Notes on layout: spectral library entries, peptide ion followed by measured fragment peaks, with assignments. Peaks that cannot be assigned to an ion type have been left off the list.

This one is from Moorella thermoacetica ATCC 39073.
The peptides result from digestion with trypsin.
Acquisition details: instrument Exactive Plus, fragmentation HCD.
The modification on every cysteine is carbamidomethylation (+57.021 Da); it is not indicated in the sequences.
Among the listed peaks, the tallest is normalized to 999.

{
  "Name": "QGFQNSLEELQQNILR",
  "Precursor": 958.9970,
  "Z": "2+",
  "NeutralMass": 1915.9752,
  "mz": [1584.820,1567.800,1456.772,1439.748,1342.730,1255.700,1142.614,1125.590,1124.609,1013.570,996.536,949.986,884.530,771.445,645.264,643.388,558.228,515.329,444.187,443.203,401.285,333.154,316.128,288.202,276.133,186.087,175.118,168.076],
  "int": [187,153,683,181,629,594,999,149,154,763,151,840,566,661,351,539,279,312,222,199,152,623,332,385,242,316,714,153],
  "label": ["y13","y13-NH3","y12","y12-NH3","y11","y10","y9","y9-NH3","y9-H2O","y8","y8-NH3","p-H2O(2+)","y7","y6","b6-NH3","y5","b5-NH3","y4","b4-NH3","b4-H2O","y3","b3","b3-NH3","y2","int. FQ","b2","y1","b2-H2O"]
}
Estimated probability: 99%

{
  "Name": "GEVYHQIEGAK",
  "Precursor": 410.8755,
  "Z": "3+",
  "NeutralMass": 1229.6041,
  "mz": [782.415,645.354,628.328,627.342,522.777,517.298,473.242,404.214,400.197,391.711,371.191,301.129,275.171,266.125,263.139,235.144,187.071,159.076,147.113,136.076,130.086,129.102,110.072,102.055,86.097],
  "int": [124,128,75,52,72,94,180,70,53,398,147,128,131,53,118,626,237,400,215,999,140,256,268,140,387],
  "label": ["y7","y6","y6-NH3","y6-H2O","y9(2+)","y5","y8(2+)","y4","int. VYH","y7(2+)","int. QIE","int. YH","y3","int. HQ","int. VY","int. VY-CO","b2","a2","y1","immonium Y","y1-NH3","y1-H2O","immonium H","immonium E","immonium L/I"]
}
Estimated probability: 99%

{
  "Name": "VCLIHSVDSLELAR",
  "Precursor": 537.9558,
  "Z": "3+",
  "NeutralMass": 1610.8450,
  "mz": [1126.582,989.524,902.491,803.425,756.894,688.398,601.367,563.795,554.790,488.282,364.234,359.240,274.121,260.106,251.150,246.156,246.128,232.111,225.098,175.119],
  "int": [496,999,436,781,453,647,303,849,527,935,232,508,413,457,256,214,374,221,241,848],
  "label": ["y10","y9","y8","y7","y13(2+)","y6","y5","y10(2+)","y10-H2O(2+)","y4","int. LIH","y3","int. CL","b2","int. IH","y2","int. CL-CO","a2","int. HS","y1"]
}
Estimated probability: 99%

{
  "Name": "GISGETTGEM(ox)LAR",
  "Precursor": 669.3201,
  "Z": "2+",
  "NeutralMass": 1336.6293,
  "mz": [1167.529,1103.532,1080.498,1023.480,1016.500,959.478,894.434,830.436,793.386,729.388,692.339,635.319,628.342,575.263,506.275,359.238,297.155,288.118,274.103,258.145,246.156,187.071,175.119,171.113,145.061,143.118,102.055],
  "int": [250,277,175,82,143,82,452,354,382,231,429,68,209,77,109,66,62,103,203,106,98,129,225,411,171,999,93],
  "label": ["y11","y11-CH4SO","y10","y9","y10-CH4SO","y9-CH4SO","y8","y8-CH4SO","y7","y7-CH4SO","y6","y5","y6-CH4SO","y11-H2O(2+)","y4","y3","b4-H2O","int. GET","int. SGE","b3","y2","int. GE","y1","b2","int. SG","a2","immonium E"]
}
Estimated probability: 99%